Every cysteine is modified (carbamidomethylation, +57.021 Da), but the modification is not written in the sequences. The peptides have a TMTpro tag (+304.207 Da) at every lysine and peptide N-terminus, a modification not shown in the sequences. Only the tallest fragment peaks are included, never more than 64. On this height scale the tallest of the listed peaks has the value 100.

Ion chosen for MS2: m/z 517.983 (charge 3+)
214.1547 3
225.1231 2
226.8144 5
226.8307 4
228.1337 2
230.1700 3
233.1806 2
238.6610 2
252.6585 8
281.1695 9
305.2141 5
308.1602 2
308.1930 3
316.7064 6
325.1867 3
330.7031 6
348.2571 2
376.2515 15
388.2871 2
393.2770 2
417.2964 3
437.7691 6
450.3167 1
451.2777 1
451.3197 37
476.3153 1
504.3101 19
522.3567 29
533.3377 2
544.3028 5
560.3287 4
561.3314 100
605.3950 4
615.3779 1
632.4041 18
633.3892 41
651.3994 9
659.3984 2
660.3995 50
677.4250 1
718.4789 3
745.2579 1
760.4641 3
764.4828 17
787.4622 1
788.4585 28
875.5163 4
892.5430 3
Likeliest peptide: AQGVQLT[Formyl]AK (prob. 0.90)
Modified residues: formylation on T7
Chemical formula: C56[13C]14H120N14[15N]4O20
Residues whose order the peaks leave open: none
Peak annotations: b3 561.3314, b4 660.3995, y3-H2O 633.3892, y1 451.3197, y2 522.3567, b5 788.4585, b2 504.3101, a4 632.4041, y4 764.4828, b1 376.2515, y3 651.3994, y5-H2O^2 437.7691, intact tag 305.2141, b3-NH3 544.3028, y5-NH3 875.5163, y5 892.5430, a5 760.4641, a3 533.3377, a1 348.2571, int(VQ) 228.1337, a2 476.3153

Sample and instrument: The proteins were cleaved with trypsin. Spectrometer: Orbitrap Fusion Lumos.